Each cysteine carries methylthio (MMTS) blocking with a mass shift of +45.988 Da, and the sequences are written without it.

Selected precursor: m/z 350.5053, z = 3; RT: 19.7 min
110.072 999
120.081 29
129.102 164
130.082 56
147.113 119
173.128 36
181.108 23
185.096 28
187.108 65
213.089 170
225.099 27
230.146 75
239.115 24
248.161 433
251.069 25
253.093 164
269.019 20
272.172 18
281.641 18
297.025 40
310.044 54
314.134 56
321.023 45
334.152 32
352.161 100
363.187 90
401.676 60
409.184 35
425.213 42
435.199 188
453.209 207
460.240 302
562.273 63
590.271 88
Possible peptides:
- HDVTHPDTK, probability 99%
PTMs: none; Molecular formula: C44H68N14O16; Theoretical neutral mass: 1048.4938 Da; Error: +0.3 ppm; Bonds covered: 7 of 8; Order not shown by the fragments: H1-D2
Ion assignments: 110.072 is H immonium, 248.161 is y2, 460.240 is y4, 453.209 is b4, 435.199 is b4-H2O, 253.093 is b2, 129.102 is y1-H2O, 147.113 is y1, 352.161 is b3, 363.187 is y3, 590.271 is b5, 562.273 is a5, 401.676 is b7++, 314.134 is internal-PDT, 425.213 is a4, 334.152 is b3-H2O, 225.099 is a2, 239.115 is internal-TH

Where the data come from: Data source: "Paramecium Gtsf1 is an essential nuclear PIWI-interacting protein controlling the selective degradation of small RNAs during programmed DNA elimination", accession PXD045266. The sample originates from Paramecium triaurelia. Experimental condition: strain: 51; material: whole cells; time: about 1.5 h before onset of autogamy; extract: anti-FLAG immunoprecipitation. For digestion, trypsin was used. Instrument for these spectra: LTQ Orbitrap Elite.